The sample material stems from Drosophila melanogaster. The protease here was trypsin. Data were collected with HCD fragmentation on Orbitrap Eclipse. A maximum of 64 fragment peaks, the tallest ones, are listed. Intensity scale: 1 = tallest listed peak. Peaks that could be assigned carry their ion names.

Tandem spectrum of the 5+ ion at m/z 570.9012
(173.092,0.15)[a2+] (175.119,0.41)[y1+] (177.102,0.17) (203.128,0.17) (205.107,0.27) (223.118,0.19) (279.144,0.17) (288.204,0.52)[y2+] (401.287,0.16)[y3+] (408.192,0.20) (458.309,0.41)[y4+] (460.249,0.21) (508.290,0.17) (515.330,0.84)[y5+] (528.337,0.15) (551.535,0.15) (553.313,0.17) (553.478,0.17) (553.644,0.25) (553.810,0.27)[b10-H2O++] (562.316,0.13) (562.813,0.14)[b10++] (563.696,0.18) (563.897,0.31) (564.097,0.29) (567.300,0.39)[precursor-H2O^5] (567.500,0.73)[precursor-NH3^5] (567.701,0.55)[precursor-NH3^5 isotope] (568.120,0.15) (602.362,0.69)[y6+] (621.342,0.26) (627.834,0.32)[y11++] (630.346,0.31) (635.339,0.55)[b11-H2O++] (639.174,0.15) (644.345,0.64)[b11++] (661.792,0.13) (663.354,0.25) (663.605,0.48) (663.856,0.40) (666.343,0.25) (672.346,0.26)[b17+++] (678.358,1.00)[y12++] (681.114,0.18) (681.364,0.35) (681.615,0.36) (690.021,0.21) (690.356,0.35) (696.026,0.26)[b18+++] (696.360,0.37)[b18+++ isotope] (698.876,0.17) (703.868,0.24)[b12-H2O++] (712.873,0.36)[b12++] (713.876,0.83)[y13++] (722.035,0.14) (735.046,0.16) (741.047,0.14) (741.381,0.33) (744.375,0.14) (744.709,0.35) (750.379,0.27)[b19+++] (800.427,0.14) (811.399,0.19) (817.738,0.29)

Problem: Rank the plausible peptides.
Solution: {"EAQELGRRAIYHATFRDAYSGGIIR": "99%"}